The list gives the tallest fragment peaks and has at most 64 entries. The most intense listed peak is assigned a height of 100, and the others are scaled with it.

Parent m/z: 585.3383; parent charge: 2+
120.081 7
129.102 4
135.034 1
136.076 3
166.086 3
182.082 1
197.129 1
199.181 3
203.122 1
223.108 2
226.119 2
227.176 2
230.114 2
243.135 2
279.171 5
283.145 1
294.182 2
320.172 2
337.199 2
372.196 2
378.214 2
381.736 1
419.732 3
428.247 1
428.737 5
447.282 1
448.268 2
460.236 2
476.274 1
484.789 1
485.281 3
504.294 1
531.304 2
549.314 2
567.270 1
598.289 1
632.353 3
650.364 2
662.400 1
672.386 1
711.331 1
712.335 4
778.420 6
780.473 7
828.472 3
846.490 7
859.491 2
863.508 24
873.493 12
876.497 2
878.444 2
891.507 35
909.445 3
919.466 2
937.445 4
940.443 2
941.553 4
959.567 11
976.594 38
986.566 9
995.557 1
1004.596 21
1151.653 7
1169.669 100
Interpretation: RYKTTQLLF
Probability: 0.99
PTMs: none; Calculated mass: 1168.6604 Da; Mass error: +1.4 ppm; Matched intensity: 68%; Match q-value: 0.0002; Observed mass: 1168.662 Da
Fragment annotation: y1 = 166.086, y2 = 279.171, b2 = 320.172, b3 = 448.268, b4 = 549.314, b5 = 650.364, b6 = 778.420, b7 = 891.507, b8 = 1004.596, y8-H2O = 995.557, b4-H2O = 531.304, b5-H2O = 632.353, b7-H2O = 873.493, a7 = 863.508, a8 = 976.594, precursor = 1169.669, immonium F = 120.081, immonium Y = 136.076

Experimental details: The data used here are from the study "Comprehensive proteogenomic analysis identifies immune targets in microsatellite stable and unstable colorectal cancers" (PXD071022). The sample comes from Homo sapiens. Sample conditions: material: primary tumor tissue (large intestine); clinical group: colorectal adenocarcinoma; extract: HLA class I peptides (W6/32 immunoprecipitation). These are peptides measured without any protease digest. Data acquired on Orbitrap Ascend.